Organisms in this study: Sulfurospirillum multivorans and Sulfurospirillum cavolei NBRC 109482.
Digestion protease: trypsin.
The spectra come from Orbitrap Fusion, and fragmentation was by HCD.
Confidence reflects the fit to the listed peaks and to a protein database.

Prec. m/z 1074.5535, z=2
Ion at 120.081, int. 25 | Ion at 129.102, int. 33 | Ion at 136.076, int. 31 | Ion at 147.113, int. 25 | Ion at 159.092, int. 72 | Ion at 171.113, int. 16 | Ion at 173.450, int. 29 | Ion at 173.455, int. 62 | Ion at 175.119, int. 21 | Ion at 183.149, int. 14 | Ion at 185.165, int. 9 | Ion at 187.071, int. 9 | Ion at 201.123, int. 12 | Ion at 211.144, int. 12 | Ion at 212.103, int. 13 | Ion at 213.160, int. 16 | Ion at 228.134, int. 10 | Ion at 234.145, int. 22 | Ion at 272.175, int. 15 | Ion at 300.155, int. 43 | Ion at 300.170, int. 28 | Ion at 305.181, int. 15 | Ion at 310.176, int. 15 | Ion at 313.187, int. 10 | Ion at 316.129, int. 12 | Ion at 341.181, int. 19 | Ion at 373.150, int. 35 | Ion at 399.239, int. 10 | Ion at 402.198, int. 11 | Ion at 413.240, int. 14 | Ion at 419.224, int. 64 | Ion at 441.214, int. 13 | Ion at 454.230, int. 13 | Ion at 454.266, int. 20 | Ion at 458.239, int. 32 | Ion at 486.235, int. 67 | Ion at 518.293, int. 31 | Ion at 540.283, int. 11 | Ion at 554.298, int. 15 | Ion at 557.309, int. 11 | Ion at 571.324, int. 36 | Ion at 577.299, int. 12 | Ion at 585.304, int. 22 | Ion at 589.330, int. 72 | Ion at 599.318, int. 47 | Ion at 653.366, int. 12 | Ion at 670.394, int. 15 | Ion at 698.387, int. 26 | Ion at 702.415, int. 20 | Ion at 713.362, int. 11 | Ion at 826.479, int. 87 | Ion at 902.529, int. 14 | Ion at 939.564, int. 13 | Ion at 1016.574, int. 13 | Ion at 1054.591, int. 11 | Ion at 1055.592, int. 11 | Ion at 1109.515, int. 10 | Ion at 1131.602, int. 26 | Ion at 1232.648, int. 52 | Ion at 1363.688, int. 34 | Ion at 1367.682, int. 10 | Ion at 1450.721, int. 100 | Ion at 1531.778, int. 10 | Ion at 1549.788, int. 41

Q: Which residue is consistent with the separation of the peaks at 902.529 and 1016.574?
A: With a residue mass of 114.043, asparagine (N) matches the gap of 114.045.

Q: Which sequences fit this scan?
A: LGEWLVSMTDNSLIAVNASK - secure

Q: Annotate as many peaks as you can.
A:
| m/z | ion |
|---|---|
| 129.102 | y1-H2O |
| 147.113 | y1 |
| 159.092 | immonium W |
| 171.113 | b2 |
| 185.165 | int LV-CO |
| 187.071 | int GE |
| 201.123 | int SL |
| 213.160 | int LV |
| 234.145 | y2 |
| 272.175 | int WL-CO |
| 300.155 | b3 |
| 300.170 | int WL |
| 305.181 | y3 |
| 316.129 | int EW |
| 373.150 | int GEW |
| 399.239 | int WLV |
| 402.198 | y4-NH3 |
| 419.224 | y4 |
| 458.239 | a4 |
| 486.235 | b4 |
| 518.293 | y5 |
| 571.324 | y6-H2O |
| 589.330 | y6 |
| 599.318 | b5 |
| 670.394 | a6 |
| 698.387 | b6 |
| 702.415 | y7 |
| 902.529 | y9 |
| 1016.574 | y10 |
| 1131.602 | y11 |
| 1232.648 | y12 |
| 1363.688 | y13 |
| 1450.721 | y14 |
| 1531.778 | y15-H2O |
| 1549.788 | y15 |

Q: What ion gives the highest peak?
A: The peak at m/z 1450.721 comes from y14, that is, the last 14 residues (SMTDNSLIAVNASK), charge 1+.

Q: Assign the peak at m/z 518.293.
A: m/z 518.293 is y5: the last 5 residues (VNASK), charge 1+.